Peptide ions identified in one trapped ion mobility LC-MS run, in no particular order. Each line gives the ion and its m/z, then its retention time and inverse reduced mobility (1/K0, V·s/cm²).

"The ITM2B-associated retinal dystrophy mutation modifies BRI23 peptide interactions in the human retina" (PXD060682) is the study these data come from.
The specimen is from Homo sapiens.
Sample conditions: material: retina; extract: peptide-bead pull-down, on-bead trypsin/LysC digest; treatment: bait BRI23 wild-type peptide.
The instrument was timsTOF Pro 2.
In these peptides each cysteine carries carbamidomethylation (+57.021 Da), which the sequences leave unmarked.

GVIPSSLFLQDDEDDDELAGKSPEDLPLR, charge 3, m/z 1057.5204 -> 1/K0 1.081, RT 39.3 min
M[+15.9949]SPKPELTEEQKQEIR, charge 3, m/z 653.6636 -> 1/K0 0.948, RT 11.2 min
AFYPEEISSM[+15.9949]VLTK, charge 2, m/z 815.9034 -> 1/K0 1.057, RT 39.0 min
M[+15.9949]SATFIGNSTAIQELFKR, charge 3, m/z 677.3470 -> 1/K0 0.934, RT 38.6 min
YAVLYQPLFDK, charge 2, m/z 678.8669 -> 1/K0 0.982, RT 35.3 min
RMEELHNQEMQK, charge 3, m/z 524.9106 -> 1/K0 0.820, RT 7.5 min
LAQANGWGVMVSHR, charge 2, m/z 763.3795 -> 1/K0 1.081, RT 25.1 min
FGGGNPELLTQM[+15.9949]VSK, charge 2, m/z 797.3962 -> 1/K0 1.053, RT 33.8 min
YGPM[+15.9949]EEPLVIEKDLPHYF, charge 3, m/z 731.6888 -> 1/K0 0.987, RT 39.0 min
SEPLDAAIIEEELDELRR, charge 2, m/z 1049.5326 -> 1/K0 1.236, RT 42.1 min
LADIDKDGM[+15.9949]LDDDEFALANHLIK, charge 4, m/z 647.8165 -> 1/K0 0.947, RT 37.4 min
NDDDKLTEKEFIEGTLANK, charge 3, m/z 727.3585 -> 1/K0 0.923, RT 28.1 min
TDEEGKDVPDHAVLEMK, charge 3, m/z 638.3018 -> 1/K0 0.892, RT 17.5 min
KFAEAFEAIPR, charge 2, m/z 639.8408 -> 1/K0 0.990, RT 26.0 min
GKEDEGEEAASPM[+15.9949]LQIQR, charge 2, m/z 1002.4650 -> 1/K0 1.147, RT 16.1 min
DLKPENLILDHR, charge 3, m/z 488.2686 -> 1/K0 0.793, RT 26.8 min
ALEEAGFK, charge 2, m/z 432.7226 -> 1/K0 0.763, RT 13.6 min
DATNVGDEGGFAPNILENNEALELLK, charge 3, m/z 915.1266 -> 1/K0 0.998, RT 38.9 min
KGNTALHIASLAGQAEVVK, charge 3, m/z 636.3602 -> 1/K0 0.958, RT 24.4 min
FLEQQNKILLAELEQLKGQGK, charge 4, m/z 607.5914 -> 1/K0 0.877, RT 38.3 min
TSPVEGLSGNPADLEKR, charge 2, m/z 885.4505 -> 1/K0 1.151, RT 21.6 min
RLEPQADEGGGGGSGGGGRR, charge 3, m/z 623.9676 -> 1/K0 0.905, RT 5.8 min
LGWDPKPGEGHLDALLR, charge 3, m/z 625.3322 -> 1/K0 0.915, RT 31.7 min
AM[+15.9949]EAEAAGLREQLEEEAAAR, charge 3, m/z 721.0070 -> 1/K0 0.977, RT 31.4 min
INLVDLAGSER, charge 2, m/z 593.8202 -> 1/K0 0.893, RT 31.7 min
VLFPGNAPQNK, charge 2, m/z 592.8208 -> 1/K0 0.915, RT 18.6 min
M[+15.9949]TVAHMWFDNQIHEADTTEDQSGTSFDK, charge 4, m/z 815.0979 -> 1/K0 1.002, RT 29.5 min
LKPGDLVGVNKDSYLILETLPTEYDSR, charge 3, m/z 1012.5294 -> 1/K0 1.088, RT 40.2 min
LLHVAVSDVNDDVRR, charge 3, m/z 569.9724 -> 1/K0 0.843, RT 19.0 min
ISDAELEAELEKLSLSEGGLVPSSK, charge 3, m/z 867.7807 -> 1/K0 1.145, RT 42.1 min
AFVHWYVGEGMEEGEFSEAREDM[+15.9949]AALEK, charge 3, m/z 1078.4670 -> 1/K0 1.127, RT 37.7 min
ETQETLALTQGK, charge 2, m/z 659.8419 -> 1/K0 0.974, RT 16.5 min
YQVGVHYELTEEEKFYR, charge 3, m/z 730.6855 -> 1/K0 0.981, RT 26.6 min